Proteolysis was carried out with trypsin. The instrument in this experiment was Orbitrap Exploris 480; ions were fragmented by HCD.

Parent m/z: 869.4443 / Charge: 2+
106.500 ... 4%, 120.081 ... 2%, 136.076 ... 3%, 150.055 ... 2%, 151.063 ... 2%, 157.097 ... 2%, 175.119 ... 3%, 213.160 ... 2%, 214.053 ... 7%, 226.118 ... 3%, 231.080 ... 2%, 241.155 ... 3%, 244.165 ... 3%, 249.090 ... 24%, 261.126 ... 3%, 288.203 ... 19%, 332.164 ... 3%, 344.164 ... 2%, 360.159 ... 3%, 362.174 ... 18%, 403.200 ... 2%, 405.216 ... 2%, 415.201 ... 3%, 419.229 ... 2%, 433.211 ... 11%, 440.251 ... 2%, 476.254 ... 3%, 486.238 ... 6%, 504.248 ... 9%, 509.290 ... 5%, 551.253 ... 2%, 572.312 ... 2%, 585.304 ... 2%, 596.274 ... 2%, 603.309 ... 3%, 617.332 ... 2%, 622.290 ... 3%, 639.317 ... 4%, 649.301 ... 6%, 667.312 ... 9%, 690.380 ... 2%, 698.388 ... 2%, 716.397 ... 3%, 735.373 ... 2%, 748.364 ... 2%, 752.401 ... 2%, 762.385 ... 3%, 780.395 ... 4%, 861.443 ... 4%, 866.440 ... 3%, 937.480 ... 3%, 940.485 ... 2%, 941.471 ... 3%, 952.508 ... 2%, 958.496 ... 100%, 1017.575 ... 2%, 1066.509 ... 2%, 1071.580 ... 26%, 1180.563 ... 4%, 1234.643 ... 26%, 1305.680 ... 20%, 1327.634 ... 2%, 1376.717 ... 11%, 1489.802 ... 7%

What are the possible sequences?
TM[Oxidation]LAAYLPGNSTVDLR
Estimated probability: 0.99

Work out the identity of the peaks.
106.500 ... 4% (unknown), 120.081 ... 2% (unknown), 136.076 ... 3% (immonium Y), 150.055 ... 2% (unknown), 151.063 ... 2% (unknown), 157.097 ... 2% (unknown), 175.119 ... 3% (y1), 213.160 ... 2% (unknown), 214.053 ... 7% (unknown), 226.118 ... 3% (unknown), 231.080 ... 2% (b2-H2O), 241.155 ... 3% (unknown), 244.165 ... 3% (unknown), 249.090 ... 24% (b2), 261.126 ... 3% (internal-M[Oxidation]L), 288.203 ... 19% (y2), 332.164 ... 3% (internal-M[Oxidation]LA), 344.164 ... 2% (b3-H2O), 360.159 ... 3% (unknown), 362.174 ... 18% (b3), 403.200 ... 2% (internal-M[Oxidation]LAA), 405.216 ... 2% (a4), 415.201 ... 3% (b4-H2O), 419.229 ... 2% (internal-LAAY), 433.211 ... 11% (b4), 440.251 ... 2% (b5-CH4SO), 476.254 ... 3% (a5), 486.238 ... 6% (b5-H2O), 504.248 ... 9% (b5), 509.290 ... 5% (unknown), 551.253 ... 2% (unknown), 572.312 ... 2% (unknown), 585.304 ... 2% (unknown), 596.274 ... 2% (unknown), 603.309 ... 3% (unknown), 617.332 ... 2% (unknown), 622.290 ... 3% (unknown), 639.317 ... 4% (a6), 649.301 ... 6% (b6-H2O), 667.312 ... 9% (b6), 690.380 ... 2% (y6), 698.388 ... 2% (unknown), 716.397 ... 3% (b7-CH4SO), 735.373 ... 2% (unknown), 748.364 ... 2% (unknown), 752.401 ... 2% (a7), 762.385 ... 3% (b7-H2O), 780.395 ... 4% (b7), 861.443 ... 4% (y8), 866.440 ... 3% (unknown), 937.480 ... 3% (unknown), 940.485 ... 2% (y9-H2O), 941.471 ... 3% (y9-NH3), 952.508 ... 2% (unknown), 958.496 ... 100% (y9), 1017.575 ... 2% (unknown), 1066.509 ... 2% (unknown), 1071.580 ... 26% (y10), 1180.563 ... 4% (unknown), 1234.643 ... 26% (y11), 1305.680 ... 20% (y12), 1327.634 ... 2% (unknown), 1376.717 ... 11% (y13), 1489.802 ... 7% (y14)

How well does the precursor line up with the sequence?
The calculated m/z is 869.4456, so the error is -1.5 ppm.

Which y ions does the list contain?
y1, y2, y6, y8, y9, y10, y11, y12, y13 and y14.

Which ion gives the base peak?
m/z 958.496 is labelled y9, which refers to the last 9 residues (PGNSTVDLR), charge 1+.

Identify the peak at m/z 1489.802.
Peak m/z 1489.802 -> y14: the last 14 residues (LAAYLPGNSTVDLR), charge 1+.